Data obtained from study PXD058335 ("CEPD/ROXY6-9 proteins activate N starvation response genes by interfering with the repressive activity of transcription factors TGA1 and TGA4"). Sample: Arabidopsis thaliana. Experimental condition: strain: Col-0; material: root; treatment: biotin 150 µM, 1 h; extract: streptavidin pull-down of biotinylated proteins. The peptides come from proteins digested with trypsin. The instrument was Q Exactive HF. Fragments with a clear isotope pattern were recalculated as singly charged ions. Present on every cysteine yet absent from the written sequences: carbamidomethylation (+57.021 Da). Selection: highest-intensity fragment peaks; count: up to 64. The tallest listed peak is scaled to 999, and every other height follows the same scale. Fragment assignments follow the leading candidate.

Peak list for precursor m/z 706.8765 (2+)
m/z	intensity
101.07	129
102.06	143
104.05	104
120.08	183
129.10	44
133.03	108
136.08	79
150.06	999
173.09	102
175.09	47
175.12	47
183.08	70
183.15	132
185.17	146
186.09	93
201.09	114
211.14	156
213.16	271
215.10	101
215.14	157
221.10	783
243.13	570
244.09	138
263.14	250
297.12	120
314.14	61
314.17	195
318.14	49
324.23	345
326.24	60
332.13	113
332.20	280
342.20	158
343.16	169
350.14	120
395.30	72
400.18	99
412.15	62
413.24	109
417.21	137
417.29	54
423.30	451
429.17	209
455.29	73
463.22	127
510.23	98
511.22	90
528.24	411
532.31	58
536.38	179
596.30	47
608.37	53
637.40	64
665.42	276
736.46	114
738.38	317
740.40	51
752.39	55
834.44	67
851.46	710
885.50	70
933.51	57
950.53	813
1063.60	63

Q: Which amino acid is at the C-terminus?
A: Methionine, i.e. M.

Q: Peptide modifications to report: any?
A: None to report.

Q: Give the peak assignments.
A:
ion	m/z
y1 +M	150.06
y2 +A	221.10
y3 +E	350.14
y4 +L	463.22
y8	885.50
b2 +VD	215.10
b3 +Q	343.16
b4 +G	400.18
b5 +Q	528.24
b7 +PI	738.38
b8 +L	851.46
b9 +V	950.53
y3-18	332.13
b5-18	510.23
b5-17	511.22
b8-17	834.44
b9-17	933.51
internal-EA-28	173.09
internal-EA-18	183.08
internal-PI-28	183.15
internal-LV-28	185.17
internal-QG	186.09
internal-EA	201.09
internal-PI	211.14
internal-LV	213.16
internal-LE-28	215.14
internal-LE	243.13
internal-DQ	244.09
internal-LEA	314.17
internal-PIL	324.23
internal-ILV	326.24
internal-VLE	342.20
internal-VLEA	413.24
internal-PILV	423.30
internal-DQGQ	429.17
internal-LVLE	455.29
internal-PILVL	536.38
internal-PILVLE	665.42
Imm-Q	101.07
Imm-E	102.06
Imm-M	104.05

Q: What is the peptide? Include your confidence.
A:
  VDQGQPILVLEAM	firm, 99%

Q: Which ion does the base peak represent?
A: Peak m/z 150.06 -> y1: the last residue (M), charge 1+.

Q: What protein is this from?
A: Methylcrotonoyl-CoA carboxylase subunit alpha, mitochondrial (MCCA, Q42523), residues 686 to 698; the same sequence is also encoded elsewhere (other genes: 2).